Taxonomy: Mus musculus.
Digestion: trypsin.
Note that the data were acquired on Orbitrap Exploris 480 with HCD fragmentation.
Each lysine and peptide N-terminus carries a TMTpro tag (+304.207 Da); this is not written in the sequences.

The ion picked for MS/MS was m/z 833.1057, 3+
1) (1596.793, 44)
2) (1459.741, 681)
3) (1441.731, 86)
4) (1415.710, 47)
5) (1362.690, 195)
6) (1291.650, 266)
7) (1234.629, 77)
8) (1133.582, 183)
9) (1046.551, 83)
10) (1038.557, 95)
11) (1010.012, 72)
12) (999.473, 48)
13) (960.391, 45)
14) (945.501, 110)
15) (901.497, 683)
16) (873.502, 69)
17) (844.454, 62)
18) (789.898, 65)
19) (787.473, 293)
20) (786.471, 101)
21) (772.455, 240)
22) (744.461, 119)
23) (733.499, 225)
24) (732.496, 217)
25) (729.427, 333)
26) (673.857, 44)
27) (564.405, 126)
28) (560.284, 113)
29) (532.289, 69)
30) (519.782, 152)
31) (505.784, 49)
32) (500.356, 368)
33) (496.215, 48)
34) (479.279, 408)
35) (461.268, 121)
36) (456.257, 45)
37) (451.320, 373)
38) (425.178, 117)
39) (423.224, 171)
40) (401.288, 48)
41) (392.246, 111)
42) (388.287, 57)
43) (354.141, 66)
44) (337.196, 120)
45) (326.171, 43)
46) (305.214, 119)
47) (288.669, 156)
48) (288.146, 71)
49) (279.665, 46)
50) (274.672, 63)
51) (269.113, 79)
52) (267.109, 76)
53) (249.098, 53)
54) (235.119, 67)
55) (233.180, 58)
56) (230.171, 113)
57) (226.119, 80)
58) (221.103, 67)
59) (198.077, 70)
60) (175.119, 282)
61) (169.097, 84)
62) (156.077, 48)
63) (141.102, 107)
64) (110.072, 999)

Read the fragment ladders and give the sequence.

A precursor at m/z 833.1057 with charge 3+ means a neutral mass of 2496.295 Da.

y ladder as read from the C-terminus, with water plus a proton (19.018) as the base:
y1 175.119: +156.101 = R
y3 401.288: +226.169 = a gap consistent with L/I + L/I
y4 500.356: +99.068 = V
y6 729.427: +229.071 = tentatively D + N, order unknown
y7 844.454: +115.027 = D
y8 945.501: +101.047 = T
y9 1046.551: +101.050 = T
y10 1133.582: +87.031 = S
y11 1234.629: +101.047 = T
y12 1291.650: +57.021 = G
y13 1362.690: +71.040 = A
y14 1459.741: +97.051 = P
y15 1596.793: +137.052 = H
End of the y ladder to MH+: 900.51 = unidentified residues

b series read N-terminus first; origin at a proton (1.007):
b1 392.246: +391.239 = S with the terminal +304.21
b2 479.279: +87.033 = S
b ion 772.455: +293.176 = tentatively H + R, order unknown
b ion 901.497: +129.042 = E
b ion 1038.557: +137.060 = H

Reading, N- to C-terminus: SS<gap 293.176>EHPAGTSTTD<gap 229.071>V<gap 226.169>R (unresolved stretches are given as masses).

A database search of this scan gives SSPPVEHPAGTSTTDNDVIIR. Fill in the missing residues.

293.176 Da is PPV, whose residues add up to 293.174.
229.071 Da is ND, whose residues add up to 229.070.
226.169 Da is II, whose residues add up to 226.168.
The peptide's calculated mass is 2496.278 Da.

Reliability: 0.99
Peaks accounted for: H immonium at 110.072, internal-PA-CO at 141.102, internal-PA at 169.097, y1 at 175.119, internal-PAG at 226.119, internal-HP at 235.119, internal-EH-H2O at 249.098, internal-EH at 267.109, whole tag at 305.214, internal-PVE at 326.171, b1 at 392.246, y3 at 401.288, internal-PPVE at 423.224, b2-H2O at 461.268, b2 at 479.279, y4 at 500.356, b7 2+ at 519.782, internal-PPVEH at 560.284, b11-H2O 2+ at 673.857, y6 at 729.427, a5 at 744.461, b5 at 772.455, y15-H2O 2+ at 789.898, y7 at 844.454, a6 at 873.502, b6 at 901.497, y8 at 945.501, b17 2+ at 999.473, y19 2+ at 1010.012, b7 at 1038.557, y9 at 1046.551, y10 at 1133.582, y11 at 1234.629, y12 at 1291.650, y13 at 1362.690, y14-H2O at 1441.731, y14 at 1459.741, y15 at 1596.793